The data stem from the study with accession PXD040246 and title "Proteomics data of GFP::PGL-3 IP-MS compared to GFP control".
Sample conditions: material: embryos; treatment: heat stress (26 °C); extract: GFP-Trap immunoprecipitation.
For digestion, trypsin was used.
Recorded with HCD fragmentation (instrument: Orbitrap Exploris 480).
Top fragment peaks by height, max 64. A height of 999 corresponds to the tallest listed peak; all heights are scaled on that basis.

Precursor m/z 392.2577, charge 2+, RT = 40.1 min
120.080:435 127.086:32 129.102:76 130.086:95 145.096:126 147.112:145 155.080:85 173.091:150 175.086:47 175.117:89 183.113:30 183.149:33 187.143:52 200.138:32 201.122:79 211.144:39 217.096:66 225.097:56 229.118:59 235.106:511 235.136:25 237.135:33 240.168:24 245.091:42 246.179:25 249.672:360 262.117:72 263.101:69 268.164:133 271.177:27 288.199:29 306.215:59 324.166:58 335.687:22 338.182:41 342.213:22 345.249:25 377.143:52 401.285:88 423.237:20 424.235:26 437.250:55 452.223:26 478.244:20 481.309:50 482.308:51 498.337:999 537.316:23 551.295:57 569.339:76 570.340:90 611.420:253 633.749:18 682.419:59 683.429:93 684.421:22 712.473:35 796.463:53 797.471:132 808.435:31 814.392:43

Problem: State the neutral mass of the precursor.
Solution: Neutral mass = 2 × (m/z − 1.00728) = 782.501 Da.

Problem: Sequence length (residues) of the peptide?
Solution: Its length is 7 residues.

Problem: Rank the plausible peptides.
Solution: ATLPLLR
P(correct): 0.99

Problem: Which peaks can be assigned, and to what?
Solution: 175.117 = y1, 288.199 = y2, 401.285 = y3, 498.337 = y4, 249.672 = y4(2+), 611.420 = y5, 306.215 = y5(2+), 712.473 = y6, 173.091 = b2, 271.177 = y2-17, 481.309 = y4-17, 155.080 = b2-18, 268.164 = b3-18, 145.096 = a2, 183.149 = int. LP-28, 211.144 = int. LP

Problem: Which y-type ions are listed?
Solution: y1, y2, y3, y4, y5 and y6.

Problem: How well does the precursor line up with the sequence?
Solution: Error -0.7 ppm vs. calculated m/z 392.2580.